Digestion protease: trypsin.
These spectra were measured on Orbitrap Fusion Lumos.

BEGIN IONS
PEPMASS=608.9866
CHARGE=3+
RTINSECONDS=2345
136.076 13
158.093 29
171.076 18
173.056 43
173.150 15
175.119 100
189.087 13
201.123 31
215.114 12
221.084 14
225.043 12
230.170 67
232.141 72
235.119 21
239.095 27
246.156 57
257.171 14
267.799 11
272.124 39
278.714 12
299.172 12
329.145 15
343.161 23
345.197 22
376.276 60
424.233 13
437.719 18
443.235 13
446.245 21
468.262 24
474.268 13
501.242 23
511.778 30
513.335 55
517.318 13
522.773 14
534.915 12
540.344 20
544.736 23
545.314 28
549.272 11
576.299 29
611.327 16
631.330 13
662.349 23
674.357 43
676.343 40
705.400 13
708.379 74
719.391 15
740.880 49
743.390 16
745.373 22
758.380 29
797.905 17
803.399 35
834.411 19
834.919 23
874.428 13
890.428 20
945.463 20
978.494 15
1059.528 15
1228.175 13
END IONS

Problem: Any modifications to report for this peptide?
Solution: Yes - a TMT 6/10/11-plex tag on the N-terminus.

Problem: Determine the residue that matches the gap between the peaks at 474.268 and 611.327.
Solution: The spacing of 137.059 matches histidine (H), whose residue mass is 137.059.

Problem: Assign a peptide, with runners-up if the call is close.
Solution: [+229.1629]-DTVEESARPHLEGR - 99%

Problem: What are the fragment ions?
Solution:
ion	m/z
y1-NH3	158.093
y1	175.119
int(TV)	201.123
y2-NH3	215.114
cleaved tag	230.170
y2	232.141
int(PH)	235.119
b1	345.197
y7-NH3++	424.233
b2	446.245
y8++	468.262
y4	474.268
y9++	511.778
a3	517.318
b3	545.314
y10++	576.299
y5	611.327
b4	674.357
b10++	676.343
y6	708.379
y13++	740.880
b5	803.399
b6	890.428

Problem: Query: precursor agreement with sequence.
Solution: The expected m/z is 608.9849, making the error +2.8 ppm.

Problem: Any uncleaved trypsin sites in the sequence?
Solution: The peptide contains none.

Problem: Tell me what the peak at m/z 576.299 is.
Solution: The peak at m/z 576.299 is assigned to y10++, which represents the last 10 residues (ESARPHLEGR), charge 2+.

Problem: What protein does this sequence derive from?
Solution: NADH:ubiquinone oxidoreductase core subunit V3 (Ndufv3, Q3U422), residues 385 to 398.